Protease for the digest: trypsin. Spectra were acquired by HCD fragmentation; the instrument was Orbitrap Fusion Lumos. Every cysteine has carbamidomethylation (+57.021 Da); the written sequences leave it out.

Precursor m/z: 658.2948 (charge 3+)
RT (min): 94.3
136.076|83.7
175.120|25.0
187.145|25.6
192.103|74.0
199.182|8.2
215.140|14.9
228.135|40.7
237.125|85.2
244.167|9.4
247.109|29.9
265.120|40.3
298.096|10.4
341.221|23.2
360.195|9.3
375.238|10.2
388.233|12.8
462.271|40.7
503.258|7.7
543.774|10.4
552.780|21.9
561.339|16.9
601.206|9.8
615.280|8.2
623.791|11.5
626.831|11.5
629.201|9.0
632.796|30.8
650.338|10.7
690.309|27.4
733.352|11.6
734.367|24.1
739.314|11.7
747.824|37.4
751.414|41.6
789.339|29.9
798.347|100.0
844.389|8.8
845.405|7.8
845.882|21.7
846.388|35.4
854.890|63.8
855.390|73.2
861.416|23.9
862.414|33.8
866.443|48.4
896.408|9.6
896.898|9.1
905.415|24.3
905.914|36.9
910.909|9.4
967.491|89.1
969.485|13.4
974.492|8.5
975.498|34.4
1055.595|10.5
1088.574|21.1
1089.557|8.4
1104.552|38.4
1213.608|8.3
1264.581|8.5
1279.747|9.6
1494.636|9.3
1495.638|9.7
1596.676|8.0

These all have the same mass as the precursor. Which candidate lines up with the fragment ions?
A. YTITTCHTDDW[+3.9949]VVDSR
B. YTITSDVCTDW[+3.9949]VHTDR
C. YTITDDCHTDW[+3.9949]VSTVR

Candidate C, YTITDDCHTDW[+3.9949]VSTVR. How many b and y ions does each candidate match? 8 for A, 7 for B and 18 for C.

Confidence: highly likely, 90%
Matched peaks: 136.08 Y immonium; 175.12 y1; 187.15 int TI-CO; 215.14 int TI; 237.13 a2; 247.11 b2-H2O; 265.12 b2; 298.10 int CH; 360.20 b3-H2O; 375.24 y3; 462.27 y4; 543.77 y9-H2O^2; 552.78 y9^2; 561.34 y5; 623.79 y10-H2O^2; 632.80 y10^2; 690.31 y11^2; 739.31 y12-NH3^2; 747.82 y12^2; 751.41 y6; 789.34 y13-H2O^2; 798.35 y13^2; 845.88 y14-H2O^2; 846.39 y14-H2O^2 isotope; 854.89 y14^2; 855.39 y14^2 isotope; 866.44 y7; 896.41 y15-H2O^2; 896.90 y15-NH3^2; 905.42 y15^2; 905.91 y15^2 isotope; 967.49 y8; 1104.55 y9; 1264.58 y10; 1494.64 y12; 1495.64 y12 isotope